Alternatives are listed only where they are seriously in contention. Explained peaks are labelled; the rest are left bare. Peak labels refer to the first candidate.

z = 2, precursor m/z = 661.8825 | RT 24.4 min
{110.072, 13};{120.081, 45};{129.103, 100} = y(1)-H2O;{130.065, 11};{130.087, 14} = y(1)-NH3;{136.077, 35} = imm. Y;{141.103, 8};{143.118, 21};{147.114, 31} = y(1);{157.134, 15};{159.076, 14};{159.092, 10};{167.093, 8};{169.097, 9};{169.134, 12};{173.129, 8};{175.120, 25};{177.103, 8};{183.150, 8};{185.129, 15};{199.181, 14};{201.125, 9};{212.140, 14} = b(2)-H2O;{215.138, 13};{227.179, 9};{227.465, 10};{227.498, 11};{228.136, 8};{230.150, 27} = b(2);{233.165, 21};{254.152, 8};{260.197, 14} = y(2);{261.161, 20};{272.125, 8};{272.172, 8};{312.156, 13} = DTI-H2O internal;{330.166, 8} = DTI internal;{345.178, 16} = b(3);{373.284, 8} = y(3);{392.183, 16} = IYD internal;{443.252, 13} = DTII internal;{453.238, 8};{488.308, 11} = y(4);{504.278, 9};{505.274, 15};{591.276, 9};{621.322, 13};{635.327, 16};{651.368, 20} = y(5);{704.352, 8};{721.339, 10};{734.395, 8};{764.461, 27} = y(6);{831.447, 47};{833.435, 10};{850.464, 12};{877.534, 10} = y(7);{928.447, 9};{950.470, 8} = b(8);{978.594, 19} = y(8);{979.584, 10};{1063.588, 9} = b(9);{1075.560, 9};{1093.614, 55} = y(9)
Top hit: TKDTIIYDLLK
Chance of being right: 0.99
Formula: C61H103N13O19; Mass error: +0.9 ppm; Explained intensity: 45%; Cleavages seen: 9 of 10

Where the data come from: The digestion used trypsin. These are HCD spectra acquired on Q Exactive HF.